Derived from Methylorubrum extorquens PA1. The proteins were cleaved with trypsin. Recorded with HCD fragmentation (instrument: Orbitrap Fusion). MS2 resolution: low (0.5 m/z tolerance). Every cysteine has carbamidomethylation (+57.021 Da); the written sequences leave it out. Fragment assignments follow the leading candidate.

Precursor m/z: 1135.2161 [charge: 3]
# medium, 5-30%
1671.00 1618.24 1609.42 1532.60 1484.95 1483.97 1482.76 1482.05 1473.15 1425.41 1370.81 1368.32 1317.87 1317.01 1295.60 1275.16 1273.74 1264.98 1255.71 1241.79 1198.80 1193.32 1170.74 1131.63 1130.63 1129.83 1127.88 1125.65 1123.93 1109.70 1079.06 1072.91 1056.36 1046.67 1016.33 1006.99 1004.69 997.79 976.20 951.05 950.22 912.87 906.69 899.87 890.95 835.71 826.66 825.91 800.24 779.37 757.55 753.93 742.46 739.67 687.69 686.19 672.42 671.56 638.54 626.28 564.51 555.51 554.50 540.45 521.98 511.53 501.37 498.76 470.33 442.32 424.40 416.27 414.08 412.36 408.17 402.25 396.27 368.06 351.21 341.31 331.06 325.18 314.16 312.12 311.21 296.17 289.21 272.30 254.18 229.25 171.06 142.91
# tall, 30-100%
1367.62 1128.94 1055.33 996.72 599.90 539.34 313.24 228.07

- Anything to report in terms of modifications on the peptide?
  No, nothing to report.

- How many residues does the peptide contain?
  Length: 32 residues.

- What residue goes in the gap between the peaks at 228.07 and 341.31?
  The difference is 113.24, which corresponds to leucine or isoleucine (L/I), residue mass 113.08.

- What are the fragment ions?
  289.21 = y(2), 402.25 = y(3), 539.34 = y(4), 638.54 = y(5), 470.33 = y(8)²⁺, 996.72 = y(9), 498.76 = y(9)²⁺, 564.51 = y(10)²⁺, 1198.80 = y(11), 599.90 = y(11)²⁺, 1370.81 = y(13), 686.19 = y(13)²⁺, 742.46 = y(14)²⁺, 800.24 = y(15)²⁺, 835.71 = y(16)²⁺, 1055.33 = y(20)²⁺, 1128.94 = y(21)²⁺, 1193.32 = y(22)²⁺, 1317.01 = y(24)²⁺, 1367.62 = y(25)²⁺, 1482.05 = y(27)²⁺, 1532.60 = y(28)²⁺, 171.06 = b(2), 228.07 = b(3), 341.31 = b(4), 442.32 = b(5), 1295.60 = b(12), 1109.70 = y(10)-H2O, 424.40 = b(5)-H2O, 1131.63 = b(11)-NH3, 313.24 = a(4), 671.56 = b(7) or y(19)³⁺, 826.66 = y(7) or y(16)-H2O²⁺, 950.22 = y(18)²⁺ or y(26)³⁺, 540.45 = y(4) iso1, 997.79 = y(9) iso1

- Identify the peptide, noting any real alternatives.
  AVGLTNDTSCEFPITQADLGDAMGLSTVHINR, probability 99%

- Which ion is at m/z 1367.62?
  That peak, m/z 1367.62, is y(25)²⁺: the last 25 residues (TSCEFPITQADLGDAMGLSTVHINR), charge 2+.